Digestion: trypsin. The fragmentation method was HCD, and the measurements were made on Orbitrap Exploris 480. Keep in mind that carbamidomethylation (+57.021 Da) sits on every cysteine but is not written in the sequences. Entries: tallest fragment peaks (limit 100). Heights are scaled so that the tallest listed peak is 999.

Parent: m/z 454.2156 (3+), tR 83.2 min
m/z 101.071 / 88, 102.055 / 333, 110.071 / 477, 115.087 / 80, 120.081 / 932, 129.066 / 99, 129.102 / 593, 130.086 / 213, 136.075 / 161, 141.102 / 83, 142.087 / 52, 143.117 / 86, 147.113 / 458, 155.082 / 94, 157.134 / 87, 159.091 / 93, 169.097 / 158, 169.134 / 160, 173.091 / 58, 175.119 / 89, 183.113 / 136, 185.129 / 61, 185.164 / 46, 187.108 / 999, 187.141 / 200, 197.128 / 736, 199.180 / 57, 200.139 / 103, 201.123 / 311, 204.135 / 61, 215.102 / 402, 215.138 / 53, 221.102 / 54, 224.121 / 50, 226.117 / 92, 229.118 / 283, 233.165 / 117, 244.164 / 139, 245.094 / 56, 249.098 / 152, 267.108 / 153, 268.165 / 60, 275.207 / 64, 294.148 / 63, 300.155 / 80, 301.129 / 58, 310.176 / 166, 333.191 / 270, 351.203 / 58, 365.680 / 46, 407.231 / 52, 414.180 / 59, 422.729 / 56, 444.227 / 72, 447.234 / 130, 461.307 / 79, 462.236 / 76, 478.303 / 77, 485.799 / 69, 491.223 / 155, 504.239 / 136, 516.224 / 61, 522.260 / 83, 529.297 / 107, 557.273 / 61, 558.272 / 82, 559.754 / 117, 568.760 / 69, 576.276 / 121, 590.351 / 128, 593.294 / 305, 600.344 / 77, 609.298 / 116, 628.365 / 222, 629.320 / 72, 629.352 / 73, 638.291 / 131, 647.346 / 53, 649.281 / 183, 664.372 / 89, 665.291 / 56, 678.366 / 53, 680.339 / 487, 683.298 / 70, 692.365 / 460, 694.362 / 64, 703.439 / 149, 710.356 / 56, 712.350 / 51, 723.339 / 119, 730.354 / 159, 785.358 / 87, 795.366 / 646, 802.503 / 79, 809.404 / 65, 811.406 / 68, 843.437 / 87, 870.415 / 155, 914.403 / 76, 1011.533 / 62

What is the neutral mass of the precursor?
The value is 1359.625 Da, the product of (m/z − 1.00728) and 3.

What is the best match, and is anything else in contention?
[-17.0265]-QIEHFFEHYK (0.99)

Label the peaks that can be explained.
101.071 (imm(Q)); 102.055 (imm(E)); 110.071 (imm(H)); 120.081 (imm(F)); 129.102 (y1-H2O); 130.086 (y1-NH3); 136.075 (imm(Y)); 147.113 (y1); 197.128 (a2); 224.121 (y3^2+); 310.176 (y2); 447.234 (y3); 491.223 (b4); 504.239 (y7^2+); 559.754 (y8-H2O^2+); 568.760 (y8^2+); 576.276 (y4); 638.291 (b5); 723.339 (y5); 785.358 (b6); 870.415 (y6); 914.403 (b7)
Further peaks fit a co-eluting peptide: TIRPM[+15.9949]DLPAVIESVKK (4+), giving 215.138 (b2); 275.207 (y2); 461.307 (y4); 590.351 (y5); 730.354 (b6); 802.503 (y7); 843.437 (b7); 1011.533 (b9)